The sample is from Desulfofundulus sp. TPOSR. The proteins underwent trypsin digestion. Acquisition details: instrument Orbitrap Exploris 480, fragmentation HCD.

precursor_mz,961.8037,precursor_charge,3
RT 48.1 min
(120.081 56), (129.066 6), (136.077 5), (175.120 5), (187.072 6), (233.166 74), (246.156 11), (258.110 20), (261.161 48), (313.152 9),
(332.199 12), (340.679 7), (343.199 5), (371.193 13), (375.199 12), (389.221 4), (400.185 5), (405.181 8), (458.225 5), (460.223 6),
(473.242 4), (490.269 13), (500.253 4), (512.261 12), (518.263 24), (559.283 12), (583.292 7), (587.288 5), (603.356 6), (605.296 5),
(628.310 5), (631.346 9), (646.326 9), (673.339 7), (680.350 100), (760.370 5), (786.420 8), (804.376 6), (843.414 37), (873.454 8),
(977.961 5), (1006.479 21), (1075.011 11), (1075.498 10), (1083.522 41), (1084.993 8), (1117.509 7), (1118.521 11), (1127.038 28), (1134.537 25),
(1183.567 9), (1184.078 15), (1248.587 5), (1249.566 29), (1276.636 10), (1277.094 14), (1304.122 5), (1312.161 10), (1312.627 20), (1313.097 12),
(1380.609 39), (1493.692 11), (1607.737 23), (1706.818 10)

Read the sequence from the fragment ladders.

Taking the precursor at m/z 961.8037 with its charge of 3+, we get a neutral mass of 2882.389 Da.

The y ions, taken from the C-terminus, build up from water plus a proton (19.018):
y1 175.120: +156.102 = R
y2 246.156: +71.036 = A
y3 375.199: +129.043 = E
y4 512.261: +137.062 = H
y5 583.292: +71.031 = A
y6 680.350: +97.058 = P
y7 843.414: +163.064 = Y
y8 1006.479: +163.065 = Y
y9 1134.537: +128.058 = Q
y10 1249.566: +115.029 = D
y11 1380.609: +131.043 = M
y12 1493.692: +113.083 = L/I
y13 1607.737: +114.045 = N
y14 1706.818: +99.081 = V
Subtract the last y ion from the whole peptide (MH+): 1176.58 = an open gap

Reading the b ions from the N-terminus, with a proton (1.007) as the start:
b2 261.161: +260.154 = a gap that could be F + L/I
b3 332.199: +71.038 = A
b4 389.221: +57.022 = G
b5 518.263: +129.042 = E
b6 631.346: +113.083 = L/I

Given the precursor mass, the b ion at 631.346 and the y ion at 1706.818 break bonds that are 546.24 apart: an open gap

What the steps support is <260.154>AGEL<546.24>VNLMDQYYPAHEAR; they leave the rest open. L = Leu or Ile.

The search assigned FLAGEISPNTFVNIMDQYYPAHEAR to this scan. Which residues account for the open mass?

FL accounts for the 260.154 gap (calc. 260.152).
SPNTF accounts for the 546.24 gap (calc. 546.244).
Peptide mass: 2882.370 Da (calculated).

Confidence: 0.99
Identified fragments:
m/z 175.120: y1
m/z 246.156: y2
m/z 375.199: y3
m/z 512.261: y4
m/z 583.292: y5
m/z 680.350: y6
m/z 340.679: y6²⁺
m/z 843.414: y7
m/z 1006.479: y8
m/z 1134.537: y9
m/z 1249.566: y10
m/z 1380.609: y11
m/z 1493.692: y12
m/z 1607.737: y13
m/z 804.376: y13²⁺
m/z 1706.818: y14
m/z 977.961: y16²⁺
m/z 1083.522: y18²⁺
m/z 1127.038: y19²⁺
m/z 1183.567: y20²⁺
m/z 261.161: b2
m/z 332.199: b3
m/z 389.221: b4
m/z 518.263: b5
m/z 631.346: b6
m/z 1117.509: y9-NH3
m/z 1075.011: y18-NH3²⁺
m/z 1118.521: y19-NH3²⁺
m/z 500.253: b5-H2O
m/z 233.166: a2
m/z 490.269: a5
m/z 603.356: a6
m/z 129.066: AG internal
m/z 187.072: GE internal
m/z 258.110: AGE internal
m/z 313.152: PNT internal
m/z 371.193: LAGE internal
m/z 400.185: SPNT internal
m/z 460.223: PNTF internal
m/z 120.081: F immonium
m/z 136.077: Y immonium
m/z 1184.078: y20²⁺ iso1